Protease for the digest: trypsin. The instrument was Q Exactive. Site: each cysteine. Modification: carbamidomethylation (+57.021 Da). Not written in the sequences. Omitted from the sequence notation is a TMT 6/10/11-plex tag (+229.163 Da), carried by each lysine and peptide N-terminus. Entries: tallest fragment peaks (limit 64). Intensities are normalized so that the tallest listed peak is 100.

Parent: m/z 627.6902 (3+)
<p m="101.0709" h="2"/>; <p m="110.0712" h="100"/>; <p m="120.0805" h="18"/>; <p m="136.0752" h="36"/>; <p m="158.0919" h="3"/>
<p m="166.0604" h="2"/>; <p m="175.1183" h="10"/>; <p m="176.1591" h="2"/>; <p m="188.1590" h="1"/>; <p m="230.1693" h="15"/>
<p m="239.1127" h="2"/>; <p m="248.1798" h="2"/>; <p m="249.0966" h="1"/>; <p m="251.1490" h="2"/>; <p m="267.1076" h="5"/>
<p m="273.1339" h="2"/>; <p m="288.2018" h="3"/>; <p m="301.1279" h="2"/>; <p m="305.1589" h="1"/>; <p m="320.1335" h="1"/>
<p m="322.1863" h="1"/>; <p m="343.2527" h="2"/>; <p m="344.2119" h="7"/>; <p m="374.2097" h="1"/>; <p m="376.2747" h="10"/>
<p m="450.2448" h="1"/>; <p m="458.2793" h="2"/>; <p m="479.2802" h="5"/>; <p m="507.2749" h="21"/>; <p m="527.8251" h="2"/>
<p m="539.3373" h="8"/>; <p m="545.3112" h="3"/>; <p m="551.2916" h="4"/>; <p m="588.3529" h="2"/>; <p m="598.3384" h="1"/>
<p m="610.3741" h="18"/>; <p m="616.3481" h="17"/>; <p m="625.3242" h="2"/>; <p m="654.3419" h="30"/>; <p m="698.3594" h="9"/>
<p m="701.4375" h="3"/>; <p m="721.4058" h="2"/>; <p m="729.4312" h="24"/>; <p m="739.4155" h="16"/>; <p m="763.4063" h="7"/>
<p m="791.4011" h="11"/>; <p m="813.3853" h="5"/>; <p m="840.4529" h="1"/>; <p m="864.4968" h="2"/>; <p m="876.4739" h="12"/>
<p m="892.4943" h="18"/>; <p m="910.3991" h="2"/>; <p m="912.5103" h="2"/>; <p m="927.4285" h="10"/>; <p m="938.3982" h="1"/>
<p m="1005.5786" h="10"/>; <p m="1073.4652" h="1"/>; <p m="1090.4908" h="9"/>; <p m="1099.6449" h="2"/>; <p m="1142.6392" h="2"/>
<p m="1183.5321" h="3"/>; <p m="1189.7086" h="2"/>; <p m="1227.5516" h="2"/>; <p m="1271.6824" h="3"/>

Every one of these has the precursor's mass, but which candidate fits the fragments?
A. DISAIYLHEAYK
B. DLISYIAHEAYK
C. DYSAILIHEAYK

(A)
The b and y ions that match come to 13 for A, 9 for B and 9 for C.

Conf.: 0.99
Peak labels:
  376.2747 y1
  539.3373 y2
  610.3741 y3
  739.4155 y4
  876.4739 y5
  458.2793 b2
  545.3112 b3
  616.3481 b4
  729.4312 b5
  892.4943 b6
  1005.5786 b7
  1142.6392 b8
  1271.6824 b9
  721.4058 y4-H2O
  598.3384 b4-H2O
  588.3529 a4
  701.4375 a5
  864.4968 a6
  239.1127 HE-CO internal
  249.0966 HE-H2O internal
  251.1490 LH internal
  267.1076 HE internal
  110.0712 Imm-H
  136.0752 Imm-Y
  230.1693 cleaved tag